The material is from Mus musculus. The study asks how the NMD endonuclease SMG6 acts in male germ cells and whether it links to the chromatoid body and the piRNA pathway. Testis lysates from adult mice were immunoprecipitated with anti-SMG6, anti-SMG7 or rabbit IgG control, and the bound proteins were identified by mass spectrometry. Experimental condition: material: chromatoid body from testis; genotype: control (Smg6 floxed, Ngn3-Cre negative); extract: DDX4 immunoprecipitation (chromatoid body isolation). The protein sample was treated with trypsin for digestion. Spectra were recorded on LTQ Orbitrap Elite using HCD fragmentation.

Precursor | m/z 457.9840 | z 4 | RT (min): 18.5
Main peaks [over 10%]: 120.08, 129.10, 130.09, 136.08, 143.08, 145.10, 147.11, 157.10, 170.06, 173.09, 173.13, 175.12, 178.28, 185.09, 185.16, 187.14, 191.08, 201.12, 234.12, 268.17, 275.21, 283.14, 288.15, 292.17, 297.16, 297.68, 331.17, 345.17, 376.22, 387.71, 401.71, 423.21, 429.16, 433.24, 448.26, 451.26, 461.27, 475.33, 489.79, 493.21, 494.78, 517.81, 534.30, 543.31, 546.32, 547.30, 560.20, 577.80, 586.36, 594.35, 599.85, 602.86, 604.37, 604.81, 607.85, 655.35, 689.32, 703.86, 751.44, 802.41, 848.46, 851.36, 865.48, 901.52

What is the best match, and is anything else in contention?
YKMPTDDINFESLKK
P(correct): 0.99

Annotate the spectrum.
120.08 [imm. F]; 129.10 [y1-18]; 130.09 [y1-17]; 136.08 [imm. Y]; 147.11 [y1]; 275.21 [y2]; 292.17 [b2]; 376.22 [y6(2+)]; 423.21 [b3]; 429.16 [internal-PTDD]; 433.24 [y7(2+)]; 475.33 [y4]; 489.79 [y8(2+)]; 547.30 [y9(2+)]; 586.36 [y5-18]; 604.37 [y5]; 604.81 [y10(2+)]; 703.86 [y12(2+)]; 751.44 [y6]; 848.46 [y7-17]; 851.36 [b7]; 865.48 [y7]

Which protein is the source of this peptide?
Protein disulfide-isomerase-like protein of the testis (Pdilt, Q9DAN1), residues 344 to 358.

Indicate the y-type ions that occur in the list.
y1, y2, y4, y5, y6, y7, y8, y9, y10 and y12.

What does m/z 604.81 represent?
The peak at m/z 604.81 is assigned to y10(2+), which represents the last 10 residues (DDINFESLKK), charge 2+.